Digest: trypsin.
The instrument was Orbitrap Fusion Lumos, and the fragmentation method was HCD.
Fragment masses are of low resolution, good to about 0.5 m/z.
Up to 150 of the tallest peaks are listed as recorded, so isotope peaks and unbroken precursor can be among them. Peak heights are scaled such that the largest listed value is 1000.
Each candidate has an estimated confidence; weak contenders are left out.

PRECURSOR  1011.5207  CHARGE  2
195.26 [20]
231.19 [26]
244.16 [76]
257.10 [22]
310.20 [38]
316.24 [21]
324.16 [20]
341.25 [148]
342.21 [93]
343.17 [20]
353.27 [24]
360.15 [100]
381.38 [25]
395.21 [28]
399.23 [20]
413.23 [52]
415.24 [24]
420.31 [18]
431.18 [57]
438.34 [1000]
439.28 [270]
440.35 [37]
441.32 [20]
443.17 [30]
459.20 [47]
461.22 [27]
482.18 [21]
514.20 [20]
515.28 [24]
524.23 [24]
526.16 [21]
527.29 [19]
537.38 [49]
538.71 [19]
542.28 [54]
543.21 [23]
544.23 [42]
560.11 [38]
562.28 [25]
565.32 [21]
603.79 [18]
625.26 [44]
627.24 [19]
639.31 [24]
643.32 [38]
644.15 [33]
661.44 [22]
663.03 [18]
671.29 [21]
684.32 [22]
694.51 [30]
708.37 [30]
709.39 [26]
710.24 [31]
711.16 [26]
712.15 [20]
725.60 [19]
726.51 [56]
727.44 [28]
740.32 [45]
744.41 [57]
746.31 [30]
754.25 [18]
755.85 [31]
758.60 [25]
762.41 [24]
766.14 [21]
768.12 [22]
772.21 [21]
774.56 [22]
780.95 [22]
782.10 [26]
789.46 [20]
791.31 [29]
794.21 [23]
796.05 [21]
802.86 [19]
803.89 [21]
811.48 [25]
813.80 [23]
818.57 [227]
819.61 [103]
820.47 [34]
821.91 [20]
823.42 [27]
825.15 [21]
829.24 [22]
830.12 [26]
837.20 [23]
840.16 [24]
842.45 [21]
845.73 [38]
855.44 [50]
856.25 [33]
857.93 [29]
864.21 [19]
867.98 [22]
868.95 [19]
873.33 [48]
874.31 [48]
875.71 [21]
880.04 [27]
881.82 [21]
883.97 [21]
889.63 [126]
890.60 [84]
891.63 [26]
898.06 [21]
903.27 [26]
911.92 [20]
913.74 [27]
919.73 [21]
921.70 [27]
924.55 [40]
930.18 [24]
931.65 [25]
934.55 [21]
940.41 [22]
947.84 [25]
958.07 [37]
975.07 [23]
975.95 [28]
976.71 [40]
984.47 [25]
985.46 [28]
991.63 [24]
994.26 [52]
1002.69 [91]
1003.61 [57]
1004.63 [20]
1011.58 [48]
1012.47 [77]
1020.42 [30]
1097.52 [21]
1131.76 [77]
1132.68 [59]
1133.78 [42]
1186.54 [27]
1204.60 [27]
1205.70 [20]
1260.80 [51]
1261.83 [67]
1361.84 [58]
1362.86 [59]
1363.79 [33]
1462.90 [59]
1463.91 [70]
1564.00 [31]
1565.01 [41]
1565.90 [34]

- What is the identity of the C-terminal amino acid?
  Lysine, K.

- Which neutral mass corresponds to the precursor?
  2021.027 Da. Working: subtract the proton mass 1.00728 from the m/z, then multiply by 2.

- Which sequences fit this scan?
  EDDVTTTEELAPALVPPPK
Chance of being right: 99%

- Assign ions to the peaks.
  438.34 (y4), 439.28 (y4 iso1), 818.57 (y8), 341.25 (y3), 889.63 (y9), 819.61 (y8 iso1), 360.15 (b3), 1002.69 (y10), 890.60 (y9 iso1), 1131.76 (y11), 244.16 (y2), 1132.68 (y11 iso1), 1362.86 (y13 iso1), 1462.90 (y14), 1361.84 (y13), 1003.61 (y10 iso1), 431.18 (a4), 744.41 (b7-18), 542.28 (b5-18), 1260.80 (y12), 537.38 (y5), 873.33 (b8-18), 459.20 (b4), 643.32 (b6-18), 1564.00 (y15), 1020.42 (b9), 1186.54 (b11-18), 1204.60 (b11), 762.41 (b7), 543.21 (b5-18 iso1), 1205.70 (b11 iso1), 420.31 (y4-18)

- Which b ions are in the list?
  b3, b4, b7, b9 and b11.